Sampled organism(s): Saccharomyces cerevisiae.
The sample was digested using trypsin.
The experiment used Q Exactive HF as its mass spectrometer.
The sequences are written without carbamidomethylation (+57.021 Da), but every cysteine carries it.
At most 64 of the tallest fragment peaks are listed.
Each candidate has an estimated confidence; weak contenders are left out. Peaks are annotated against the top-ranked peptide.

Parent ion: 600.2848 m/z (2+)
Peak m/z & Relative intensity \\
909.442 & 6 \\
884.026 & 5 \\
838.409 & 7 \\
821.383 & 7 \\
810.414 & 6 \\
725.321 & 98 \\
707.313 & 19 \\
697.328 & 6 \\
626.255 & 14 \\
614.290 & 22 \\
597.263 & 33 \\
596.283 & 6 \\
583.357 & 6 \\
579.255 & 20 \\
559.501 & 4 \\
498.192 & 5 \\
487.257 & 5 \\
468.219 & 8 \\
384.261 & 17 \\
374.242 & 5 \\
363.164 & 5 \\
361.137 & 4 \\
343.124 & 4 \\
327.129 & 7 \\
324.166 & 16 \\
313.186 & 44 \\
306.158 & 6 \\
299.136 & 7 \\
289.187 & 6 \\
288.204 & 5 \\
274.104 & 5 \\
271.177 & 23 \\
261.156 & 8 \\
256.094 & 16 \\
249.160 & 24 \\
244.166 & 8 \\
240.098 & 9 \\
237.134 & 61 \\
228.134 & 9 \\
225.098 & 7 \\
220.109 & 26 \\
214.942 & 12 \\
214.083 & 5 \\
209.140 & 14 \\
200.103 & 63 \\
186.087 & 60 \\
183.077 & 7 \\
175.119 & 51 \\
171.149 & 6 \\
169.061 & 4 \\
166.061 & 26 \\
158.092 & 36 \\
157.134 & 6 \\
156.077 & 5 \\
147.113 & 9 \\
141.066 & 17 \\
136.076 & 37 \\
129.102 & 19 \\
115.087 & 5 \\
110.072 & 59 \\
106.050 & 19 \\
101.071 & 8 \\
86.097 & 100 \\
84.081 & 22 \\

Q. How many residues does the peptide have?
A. It has 12 residues.

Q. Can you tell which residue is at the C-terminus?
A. Residue: serine (S).

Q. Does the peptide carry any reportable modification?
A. The answer is no.

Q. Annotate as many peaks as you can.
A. y1 +S = 106.050, b2 +VH = 237.134, b3 +S = 324.166, b5 +GS = 468.219, b6 +E = 597.263, b6^2+ = 299.136, b7 +Q = 725.321, b7^2+ = 363.164, b8 +L = 838.409, b9 +A = 909.442, y3-NH3 = 274.104, b3-H2O = 306.158, b6-H2O = 579.255, b7-H2O = 707.313, b8-NH3 = 821.383, a2 = 209.140, a7 = 697.328, a8 = 810.414, internal AN-CO = 158.092, internal AN = 186.087, internal HS = 225.098, internal QLA = 313.186, internal SGSE = 361.137, immonium L/I = 86.097, immonium Q = 101.071, immonium H = 110.072

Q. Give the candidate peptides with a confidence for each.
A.
1. VHSGSEQLANAS 0.99

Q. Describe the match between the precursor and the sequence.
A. The calculated value is m/z 600.2862, and the resulting error is -2.3 ppm.

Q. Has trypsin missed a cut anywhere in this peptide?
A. No missed cleavages.